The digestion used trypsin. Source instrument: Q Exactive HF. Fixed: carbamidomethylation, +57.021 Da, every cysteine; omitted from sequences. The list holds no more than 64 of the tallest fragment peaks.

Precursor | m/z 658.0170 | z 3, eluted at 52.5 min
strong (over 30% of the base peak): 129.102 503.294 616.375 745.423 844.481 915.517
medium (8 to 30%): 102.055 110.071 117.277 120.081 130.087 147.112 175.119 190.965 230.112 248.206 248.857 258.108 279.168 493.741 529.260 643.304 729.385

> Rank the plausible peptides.
TQKEIEQEAAVELSQLR [almost certain, 99%]

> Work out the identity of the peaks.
{"y6": 745.42, "y5": 616.38, "y7": 844.48, "y4": 503.29, "y8": 915.52, "y1": 175.12, "b2": 230.11, "b8²⁺": 493.74, "b6": 729.39, "b9²⁺": 529.26, "E immonium": 102.06, "internal EQ": 258.11}

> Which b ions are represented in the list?
b2, b6, b8 and b9.